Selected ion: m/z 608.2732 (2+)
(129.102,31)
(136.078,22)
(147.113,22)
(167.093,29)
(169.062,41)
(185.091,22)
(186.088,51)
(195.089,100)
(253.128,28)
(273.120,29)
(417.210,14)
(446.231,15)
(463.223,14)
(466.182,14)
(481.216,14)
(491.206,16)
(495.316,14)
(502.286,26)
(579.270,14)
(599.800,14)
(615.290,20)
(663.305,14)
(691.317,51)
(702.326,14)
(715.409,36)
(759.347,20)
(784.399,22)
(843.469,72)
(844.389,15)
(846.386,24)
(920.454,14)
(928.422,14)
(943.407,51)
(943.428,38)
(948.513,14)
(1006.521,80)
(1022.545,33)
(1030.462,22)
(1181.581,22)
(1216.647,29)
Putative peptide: GQSPSGSSQFPH [high]
Molecular formula: C51H74N16O19; Species: Pongo pygmaeus; Observed mass: 1214.532 Da; Order taken from the database: G1-Q2, S8-F10, P11-H12
Fragment ions: 253.13 y2, 615.29 y5, 702.33 y6, 759.35 y7, 846.39 y8, 943.43 y9, 1030.46 y10, 186.09 b2, 273.12 b3, 169.06 b2-NH3

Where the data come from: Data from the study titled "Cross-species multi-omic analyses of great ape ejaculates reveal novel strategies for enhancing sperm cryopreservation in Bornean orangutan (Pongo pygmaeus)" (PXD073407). Species in the dataset: Pan troglodytes and Pongo pygmaeus. Protease for the digest: trypsin. Tandem mass spectra were obtained on Orbitrap Fusion.